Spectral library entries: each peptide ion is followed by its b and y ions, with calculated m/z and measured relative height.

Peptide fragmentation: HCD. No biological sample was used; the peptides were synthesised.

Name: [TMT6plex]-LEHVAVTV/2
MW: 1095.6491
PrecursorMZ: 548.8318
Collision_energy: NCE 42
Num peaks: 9
110.071 31 imm(H)
219.134 18 y2
343.254 8 b1
354.716 42 b4(2+)
390.234 27 b5(2+)
472.297 69 b2
609.356 100 b3
708.424 8 b4
779.461 7 b5

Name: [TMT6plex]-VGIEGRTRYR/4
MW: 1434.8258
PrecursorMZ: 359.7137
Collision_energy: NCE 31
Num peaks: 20
175.119 15 y1
247.645 1 y3(2+)
270.156 74 y6(3+)
298.169 6 y4(2+)
313.170 2 y7(3+)
329.239 26 b1
338.182 10 y2
350.865 2 y8(3+)
366.891 5 b8(3+)
369.872 10 y9(3+)
386.260 100 b2
404.730 7 y6(2+)
421.258 1 b6(2+)
469.252 11 y7(2+)
499.344 23 b3
525.794 4 y8(2+)
554.305 34 y9(2+)
595.331 3 y4
628.387 15 b4
631.364 2 b9(2+)

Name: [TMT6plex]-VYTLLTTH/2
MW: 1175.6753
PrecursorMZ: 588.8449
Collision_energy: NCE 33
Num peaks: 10
156.077 100 y1
257.124 27 y2
329.239 12 b1
358.172 17 y3
492.302 9 b2
593.350 20 b3
706.434 43 b4
819.518 32 b5
920.565 22 b6
1021.613 18 b7

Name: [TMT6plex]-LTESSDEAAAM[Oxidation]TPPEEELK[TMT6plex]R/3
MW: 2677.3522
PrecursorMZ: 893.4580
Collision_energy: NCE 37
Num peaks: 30
175.119 12 y1
323.234 5 y3(2+)
343.254 19 b1
387.755 8 y4(2+)
444.302 8 b2
452.277 9 y5(2+)
516.798 1 y6(2+)
565.324 12 y7(2+)
573.345 19 b3
613.851 100 y8(2+)
645.461 5 y3
660.377 10 b4
664.375 11 y9(2+)
737.892 1 y10(2+)
747.409 11 b5
773.411 2 y11(2+)
774.503 3 y4
808.929 2 y12(2+)
844.448 4 y13(2+)
862.436 36 b6
903.546 4 y5
991.478 26 b7
1032.589 3 y6
1062.515 19 b8
1129.641 16 y7
1133.552 19 b9
1204.589 12 b10
1226.694 41 y8
1327.742 6 y9
1351.625 2 b11

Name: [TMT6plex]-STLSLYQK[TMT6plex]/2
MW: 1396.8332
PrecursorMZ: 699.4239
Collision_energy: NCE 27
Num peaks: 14
317.202 69 b1
376.276 100 y1
418.250 58 b2
504.334 55 y2
531.334 64 b3
618.366 55 b4
667.398 70 y3
731.450 40 b5
780.482 21 y4
867.514 38 y5
894.513 20 b6
980.598 13 y6
1022.572 16 b7
1081.646 15 y7

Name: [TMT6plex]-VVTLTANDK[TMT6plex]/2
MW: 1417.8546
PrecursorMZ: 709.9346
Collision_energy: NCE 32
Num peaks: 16
329.239 92 b1
376.276 100 y1
428.307 62 b2
491.303 14 y2
529.355 43 b3
605.346 23 y3
642.439 36 b4
676.383 30 y4
743.486 27 b5
777.430 50 y5
814.524 12 b6
890.514 25 y6
928.567 8 b7
991.562 56 y7
1043.593 45 b8
1090.631 62 y8

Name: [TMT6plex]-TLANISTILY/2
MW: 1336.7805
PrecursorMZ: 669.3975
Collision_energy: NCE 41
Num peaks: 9
182.081 5 y1
295.165 4 y2
331.218 6 b1
444.302 15 b2
515.339 25 b3
629.382 100 b4
742.466 21 b5
829.498 16 b6
930.546 10 b7

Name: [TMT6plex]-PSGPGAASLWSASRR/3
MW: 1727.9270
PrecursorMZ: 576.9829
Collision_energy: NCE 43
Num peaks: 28
166.114 2 y2(2+)
175.119 100 y1
245.148 3 y4(2+)
288.664 7 y5(2+)
331.220 7 y2
381.704 15 y6(2+)
414.255 19 b2
418.252 4 y3
438.246 6 y7(2+)
471.276 55 b3
481.762 2 y8(2+)
489.289 12 y4
517.281 7 y9(2+)
568.329 3 b4
576.321 19 y5
625.351 71 b5
629.836 7 y12(2+)
658.347 10 y13(2+)
696.388 54 b6
701.863 4 y14(2+)
762.401 10 y6
767.425 25 b7
777.915 9 b14(2+)
854.457 32 b8
875.485 2 y7
962.517 2 y8
967.541 6 b9
1033.554 2 y9

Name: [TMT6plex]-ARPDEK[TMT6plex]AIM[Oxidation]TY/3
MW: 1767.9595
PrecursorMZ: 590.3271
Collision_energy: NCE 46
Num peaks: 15
182.081 36 y1
229.158 14 b2(2+)
277.684 2 b3(2+)
283.129 14 y2
301.207 16 b1
335.198 100 b4(2+)
399.719 22 b5(2+)
457.308 12 b2
554.361 4 b3
578.348 35 b6(2+)
613.867 14 b7(2+)
669.388 32 b4
670.409 13 b8(2+)
798.431 23 b5
1155.689 3 b6